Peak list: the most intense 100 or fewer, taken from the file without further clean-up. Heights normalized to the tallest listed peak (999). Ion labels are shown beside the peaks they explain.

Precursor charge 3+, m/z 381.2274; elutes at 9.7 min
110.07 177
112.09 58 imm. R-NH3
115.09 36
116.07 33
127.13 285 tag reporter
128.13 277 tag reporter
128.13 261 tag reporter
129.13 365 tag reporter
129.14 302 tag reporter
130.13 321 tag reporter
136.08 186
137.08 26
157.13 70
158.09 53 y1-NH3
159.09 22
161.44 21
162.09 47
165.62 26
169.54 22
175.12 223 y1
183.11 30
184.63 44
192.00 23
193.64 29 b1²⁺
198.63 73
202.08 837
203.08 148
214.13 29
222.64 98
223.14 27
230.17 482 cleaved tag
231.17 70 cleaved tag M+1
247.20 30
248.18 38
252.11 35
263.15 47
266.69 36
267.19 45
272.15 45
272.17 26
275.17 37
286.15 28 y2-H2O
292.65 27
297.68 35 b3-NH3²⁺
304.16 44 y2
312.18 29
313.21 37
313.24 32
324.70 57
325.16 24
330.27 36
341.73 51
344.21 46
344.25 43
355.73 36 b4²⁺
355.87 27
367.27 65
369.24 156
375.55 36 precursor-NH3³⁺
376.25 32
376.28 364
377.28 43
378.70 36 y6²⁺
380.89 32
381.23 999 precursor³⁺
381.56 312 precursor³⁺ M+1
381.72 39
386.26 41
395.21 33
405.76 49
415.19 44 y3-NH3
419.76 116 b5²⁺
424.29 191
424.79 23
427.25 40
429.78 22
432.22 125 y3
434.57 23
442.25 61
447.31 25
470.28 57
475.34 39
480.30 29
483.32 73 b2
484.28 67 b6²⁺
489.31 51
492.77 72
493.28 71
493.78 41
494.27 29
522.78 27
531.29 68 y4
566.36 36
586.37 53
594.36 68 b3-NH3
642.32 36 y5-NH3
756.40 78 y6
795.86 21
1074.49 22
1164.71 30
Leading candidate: [TMT6plex]-RPQVQER
Posterior probability: 99%
Elemental formula: C45[13C]4H85N16[15N]O14
Calculated mass: 1140.6566 Da
Precursor error: +3.3 ppm
Explained intensity: 52%
Bond coverage: 6 of 6

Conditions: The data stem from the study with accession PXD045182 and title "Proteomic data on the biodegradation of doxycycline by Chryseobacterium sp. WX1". The analysed material came from Chryseobacterium sp. P567. Experimental condition: strain: WX1; material: cells; time: 24 h; medium: doxycycline degradation medium. Proteins were subjected to digestion with trypsin. Setup: Orbitrap Exploris 480, HCD.